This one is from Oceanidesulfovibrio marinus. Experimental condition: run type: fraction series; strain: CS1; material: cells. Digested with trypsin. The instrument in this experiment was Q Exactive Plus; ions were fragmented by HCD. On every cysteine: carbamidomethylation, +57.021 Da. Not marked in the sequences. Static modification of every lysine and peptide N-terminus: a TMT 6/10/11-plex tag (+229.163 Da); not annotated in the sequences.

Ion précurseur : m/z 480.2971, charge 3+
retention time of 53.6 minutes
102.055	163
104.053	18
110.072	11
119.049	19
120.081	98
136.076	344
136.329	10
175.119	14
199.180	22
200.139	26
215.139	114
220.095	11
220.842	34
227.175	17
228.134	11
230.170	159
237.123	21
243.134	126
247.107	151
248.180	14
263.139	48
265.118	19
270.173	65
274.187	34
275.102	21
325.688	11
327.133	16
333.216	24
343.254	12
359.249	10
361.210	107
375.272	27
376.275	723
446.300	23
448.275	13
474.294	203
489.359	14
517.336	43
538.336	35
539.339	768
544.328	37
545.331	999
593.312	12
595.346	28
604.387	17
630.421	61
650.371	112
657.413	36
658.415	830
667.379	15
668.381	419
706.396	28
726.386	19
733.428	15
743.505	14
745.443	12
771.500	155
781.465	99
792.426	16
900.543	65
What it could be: {"MLAILEYK": 0.99}
PTMs: only the fixed ones; Molecular formula: C62[13C]8H117N11[15N]2O16S; Calculated mass: 1437.8671 Da; Backbone bonds with an ion: 7 of 7; Protein: Imidazole glycerol phosphate synthase subunit HisH (hisH, A0A6P1ZDC4)
Fragment matches: 102.055 -> immonium E | 104.053 -> immonium M | 136.076 -> immonium Y | 199.180 -> int(IL-CO) | 215.139 -> int(LE-CO) | 227.175 -> int(IL) | 230.170 -> whole tag | 243.134 -> int(LE) | 270.173 -> y(2)++ | 325.688 -> y(3)-H2O++ | 333.216 -> a(1)+ | 359.249 -> y(1)-NH3+ | 361.210 -> b(1)+ | 376.275 -> y(1)+ | 446.300 -> a(2)+ | 474.294 -> b(2)+ | 517.336 -> a(3)+ | 539.339 -> y(2)+ | 545.331 -> b(3)+ | 630.421 -> a(4)+ | 650.371 -> y(3)-H2O+ | 658.415 -> b(4)+ | 668.381 -> y(3)+ | 743.505 -> a(5)+ | 771.500 -> b(5)+ | 781.465 -> y(4)+ | 900.543 -> b(6)+